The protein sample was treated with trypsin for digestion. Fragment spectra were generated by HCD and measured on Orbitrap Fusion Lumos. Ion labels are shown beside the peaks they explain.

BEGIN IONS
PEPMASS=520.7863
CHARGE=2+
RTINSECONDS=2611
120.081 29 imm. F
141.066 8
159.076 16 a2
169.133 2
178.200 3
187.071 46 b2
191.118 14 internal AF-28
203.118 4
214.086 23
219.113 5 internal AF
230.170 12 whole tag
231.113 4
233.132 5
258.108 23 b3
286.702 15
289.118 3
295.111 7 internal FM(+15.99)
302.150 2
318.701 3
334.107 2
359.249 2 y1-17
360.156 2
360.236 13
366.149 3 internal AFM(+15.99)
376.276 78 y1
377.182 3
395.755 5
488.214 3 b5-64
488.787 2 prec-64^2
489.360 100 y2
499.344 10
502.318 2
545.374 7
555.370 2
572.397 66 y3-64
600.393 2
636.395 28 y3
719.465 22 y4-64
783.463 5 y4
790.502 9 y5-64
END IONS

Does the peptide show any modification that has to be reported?
Yes, as follows: oxidation on M5 and a TMT 6/10/11-plex tag on K7.

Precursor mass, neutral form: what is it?
Mass (neutral) 1039.558 Da, computed as (m/z − 1.00728) × 2.

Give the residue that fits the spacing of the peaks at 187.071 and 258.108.
Measured gap 71.037 versus residue mass 71.037: a match to alanine (A).

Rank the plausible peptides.
GEAFM(+15.99)LK(+229.16)
Match probability: 99%
Close rivals: none in contention

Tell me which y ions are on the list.
y1, y2, y3 and y4.